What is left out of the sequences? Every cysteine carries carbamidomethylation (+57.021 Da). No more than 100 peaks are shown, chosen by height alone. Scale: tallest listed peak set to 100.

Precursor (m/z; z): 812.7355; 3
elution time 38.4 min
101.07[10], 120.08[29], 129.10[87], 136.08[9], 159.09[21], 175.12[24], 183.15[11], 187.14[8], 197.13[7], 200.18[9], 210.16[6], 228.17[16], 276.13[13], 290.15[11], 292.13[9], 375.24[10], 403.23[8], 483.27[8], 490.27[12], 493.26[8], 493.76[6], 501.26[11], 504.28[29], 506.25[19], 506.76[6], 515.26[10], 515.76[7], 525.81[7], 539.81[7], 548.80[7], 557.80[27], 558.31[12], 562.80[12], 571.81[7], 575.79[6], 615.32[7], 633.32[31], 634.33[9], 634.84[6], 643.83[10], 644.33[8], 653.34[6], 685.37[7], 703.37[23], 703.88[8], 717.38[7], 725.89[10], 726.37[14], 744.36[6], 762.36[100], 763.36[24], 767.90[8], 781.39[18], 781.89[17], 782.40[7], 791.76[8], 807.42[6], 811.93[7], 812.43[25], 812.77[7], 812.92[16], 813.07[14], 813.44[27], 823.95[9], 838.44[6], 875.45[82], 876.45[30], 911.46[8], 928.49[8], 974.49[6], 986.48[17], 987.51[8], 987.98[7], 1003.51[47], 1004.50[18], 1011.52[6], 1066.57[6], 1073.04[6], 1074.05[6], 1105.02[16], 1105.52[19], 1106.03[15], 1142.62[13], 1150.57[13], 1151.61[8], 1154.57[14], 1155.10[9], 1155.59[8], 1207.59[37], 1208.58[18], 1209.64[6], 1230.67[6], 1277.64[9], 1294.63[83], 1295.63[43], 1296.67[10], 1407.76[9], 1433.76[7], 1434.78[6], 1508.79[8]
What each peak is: 101.07 Imm-Q, 120.08 Imm-F, 136.08 Imm-Y, 175.12 y1, 200.18 a2, 210.16 b2-H2O, 228.17 b2, 276.13 FQ internal, 290.15 y2, 292.13 SGF internal, 375.24 b3, 403.23 y3, 490.27 b4, 493.26 y8-H2O(2+), 493.76 y8-H2O(2+)+i, 504.28 y4, 506.25 b8-H2O(2+), 515.26 b8(2+), 515.76 b8(2+)+i, 562.80 b9-H2O(2+), 571.81 b9(2+), 575.79 y9(2+), 615.32 b10(2+), 633.32 y5, 643.83 b11(2+), 644.33 b11(2+)+i, 744.36 y6-H2O, 762.36 y6, 763.36 y6+i, 781.39 b13(2+), 875.45 y7, 876.45 y7+i, 986.48 y8-NH3, 1003.51 y8, 1105.02 y18(2+), 1105.52 y18(2+)+i, 1106.03 y18(2+)+2i, 1150.57 y9, 1154.57 y19(2+), 1207.59 y10, 1294.63 y11, 1295.63 y11+i
Putative peptide: KVFDKYM(ox)TISGFQIEETIDR
Confidence: fairly confident
Modified residues: oxidation on M7; Calculated mass: 2435.2043 Da; Precursor mass error: -8.0 ppm; Matched intensity: 57%; From protein: Annexin A5 (ANXA5, P08758); Protein's organism: Homo sapiens; Observed mass: 2435.185 Da

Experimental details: Source species: Homo sapiens. Digestion of the proteins employed trypsin. The fragments were produced by HCD.